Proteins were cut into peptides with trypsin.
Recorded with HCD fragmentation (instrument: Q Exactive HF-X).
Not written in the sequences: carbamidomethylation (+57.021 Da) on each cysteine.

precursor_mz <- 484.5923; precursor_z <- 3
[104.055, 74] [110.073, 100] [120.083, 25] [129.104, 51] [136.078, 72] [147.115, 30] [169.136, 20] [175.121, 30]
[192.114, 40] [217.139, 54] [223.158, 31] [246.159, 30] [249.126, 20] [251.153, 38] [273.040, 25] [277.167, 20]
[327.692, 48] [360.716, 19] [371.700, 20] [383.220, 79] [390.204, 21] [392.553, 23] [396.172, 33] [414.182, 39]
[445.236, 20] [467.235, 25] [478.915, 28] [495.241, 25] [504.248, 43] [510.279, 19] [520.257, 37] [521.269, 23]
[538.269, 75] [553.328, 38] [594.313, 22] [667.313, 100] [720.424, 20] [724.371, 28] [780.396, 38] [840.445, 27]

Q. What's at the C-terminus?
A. Arginine, R.

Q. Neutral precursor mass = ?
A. 1450.755 Da, obtained as 3 × (m/z − 1.00728).

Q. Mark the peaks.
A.
* 110.073 = imm. H
* 120.083 = imm. F
* 175.121 = y1
* 192.114 = y3^2+
* 223.158 = internal IH-28
* 246.159 = y2
* 249.126 = a2
* 251.153 = internal IH
* 277.167 = y5^2+
* 327.692 = y6^2+
* 383.220 = y3
* 392.553 = y11^3+
* 396.172 = b3-18
* 414.182 = b3
* 478.915 = precursor-17^3+
* 495.241 = b4-18
* 553.328 = y5
* 594.313 = b5-18
* 840.445 = y8

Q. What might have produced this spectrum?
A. EFHVVADTGIHAR (99%)